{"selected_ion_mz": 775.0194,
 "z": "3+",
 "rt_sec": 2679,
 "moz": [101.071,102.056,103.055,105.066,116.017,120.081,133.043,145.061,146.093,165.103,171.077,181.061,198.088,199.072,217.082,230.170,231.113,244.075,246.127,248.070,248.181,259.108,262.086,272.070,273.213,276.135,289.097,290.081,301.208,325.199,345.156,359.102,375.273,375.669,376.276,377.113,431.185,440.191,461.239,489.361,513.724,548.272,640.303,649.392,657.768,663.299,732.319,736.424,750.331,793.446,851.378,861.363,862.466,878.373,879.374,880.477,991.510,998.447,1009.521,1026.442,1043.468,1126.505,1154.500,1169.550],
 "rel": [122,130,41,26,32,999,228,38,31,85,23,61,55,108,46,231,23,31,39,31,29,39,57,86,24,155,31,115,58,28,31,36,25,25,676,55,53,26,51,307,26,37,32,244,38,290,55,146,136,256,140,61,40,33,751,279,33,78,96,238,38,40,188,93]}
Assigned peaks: 376.28: y1, 489.36: y2, 649.39: y3, 325.20: y3(2+), 736.42: y4, 793.45: y5, 880.48: y6, 1009.52: y7, 1169.55: y8, 301.21: b1, 461.24: b2, 548.27: b3, 663.30: b4, 750.33: b5, 879.37: b6, 1026.44: b7, 1154.50: b8, 862.47: y6-H2O, 991.51: y7-H2O, 640.30: y9-H2O(2+), 732.32: b5-H2O, 861.36: b6-H2O, 273.21: a1, 851.38: a6, 998.45: a7, 1126.51: a8, 145.06: int. SG, 199.07: int. SE-H2O, 217.08: int. SE, 248.07: int. C(+57.02)S, 262.09: int. C(+57.02)E-CO, 272.07: int. C(+57.02)E-H2O, 276.14: int. FQ, 289.10: int. QC(+57.02), 290.08: int. C(+57.02)E, 359.10: int. C(+57.02)ES-H2O, 377.11: int. C(+57.02)ES, 101.07: imm Q, 102.06: imm E, 120.08: imm F, 133.04: imm C(cam), 230.17: intact tag
Interpretation: (+229.16)-AC(+57.02)SDSEFQC(+57.02)ESGSC(+57.02)IK(+229.16) (0.99)
Molecular formula: C88[13C]8H153N23[15N]2O35S3; Precursor mass error: +1.4 ppm; Matched intensity: 89%; Bonds covered: 15 of 15; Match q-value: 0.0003; Order not fixed by the main ion series: none

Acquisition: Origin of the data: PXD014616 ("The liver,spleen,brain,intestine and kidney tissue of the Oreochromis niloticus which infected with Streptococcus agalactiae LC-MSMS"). Organism of origin: Oreochromis niloticus niloticus. Sample details: fraction: 5. Protein cleavage by trypsin. Instrument used: Q Exactive. Fragmentation used: HCD.